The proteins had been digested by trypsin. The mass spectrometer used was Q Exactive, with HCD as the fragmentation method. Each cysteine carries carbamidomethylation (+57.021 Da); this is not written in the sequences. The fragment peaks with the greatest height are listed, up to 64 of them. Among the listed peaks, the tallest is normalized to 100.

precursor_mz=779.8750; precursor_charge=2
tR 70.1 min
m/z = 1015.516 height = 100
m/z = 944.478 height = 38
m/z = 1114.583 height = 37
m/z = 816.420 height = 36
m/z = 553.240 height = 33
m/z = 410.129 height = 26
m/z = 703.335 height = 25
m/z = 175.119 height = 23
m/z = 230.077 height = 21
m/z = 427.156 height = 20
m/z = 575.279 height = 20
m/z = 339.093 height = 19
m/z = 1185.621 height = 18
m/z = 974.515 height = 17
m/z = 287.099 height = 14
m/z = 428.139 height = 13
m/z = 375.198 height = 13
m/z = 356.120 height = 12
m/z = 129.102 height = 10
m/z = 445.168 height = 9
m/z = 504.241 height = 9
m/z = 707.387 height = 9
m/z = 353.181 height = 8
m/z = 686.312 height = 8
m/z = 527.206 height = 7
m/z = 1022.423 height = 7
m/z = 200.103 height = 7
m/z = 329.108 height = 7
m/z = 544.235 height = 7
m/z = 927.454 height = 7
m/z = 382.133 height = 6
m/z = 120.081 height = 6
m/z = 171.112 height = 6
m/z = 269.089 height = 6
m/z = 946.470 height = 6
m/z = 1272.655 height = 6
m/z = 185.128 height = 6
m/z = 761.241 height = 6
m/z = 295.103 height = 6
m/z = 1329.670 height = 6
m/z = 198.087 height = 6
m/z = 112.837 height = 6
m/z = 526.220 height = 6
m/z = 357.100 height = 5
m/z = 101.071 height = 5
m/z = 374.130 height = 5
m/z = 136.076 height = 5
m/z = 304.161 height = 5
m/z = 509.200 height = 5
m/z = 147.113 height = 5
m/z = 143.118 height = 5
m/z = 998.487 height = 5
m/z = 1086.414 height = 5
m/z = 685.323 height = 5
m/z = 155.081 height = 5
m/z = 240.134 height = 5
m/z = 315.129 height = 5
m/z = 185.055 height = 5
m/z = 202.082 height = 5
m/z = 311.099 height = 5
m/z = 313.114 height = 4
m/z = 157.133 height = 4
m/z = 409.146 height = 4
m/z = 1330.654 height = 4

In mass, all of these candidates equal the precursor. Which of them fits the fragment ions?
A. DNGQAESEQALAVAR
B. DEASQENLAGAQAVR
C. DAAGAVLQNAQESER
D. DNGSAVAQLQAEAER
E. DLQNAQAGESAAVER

Selected: D, DNGSAVAQLQAEAER. Matched b and y ions by option: 5 for A, 1 for B, 3 for C, 18 for D and 3 for E.

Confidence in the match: secure, 99%
Ion assignments: {"immonium Q": 101.071, "int(AV-CO)": 143.118, "int(AV)": 171.112, "y1": 175.119, "int(AQ)": 200.103, "a2": 202.082, "b2": 230.077, "b3-H2O": 269.089, "b3": 287.099, "y2": 304.161, "b4-H2O": 356.120, "b4-NH3": 357.100, "b4": 374.130, "y3": 375.198, "b5-H2O": 427.156, "b5-NH3": 428.139, "b5": 445.168, "y4": 504.241, "b6-H2O": 526.220, "b6-NH3": 527.206, "b6": 544.235, "y5": 575.279, "y6-H2O": 685.323, "y6-NH3": 686.312, "y6": 703.335, "y7": 816.420, "y8-NH3": 927.454, "y8": 944.478, "y9-NH3": 998.487, "y9": 1015.516, "y10": 1114.583, "y11": 1185.621, "y12": 1272.655, "y13": 1329.670}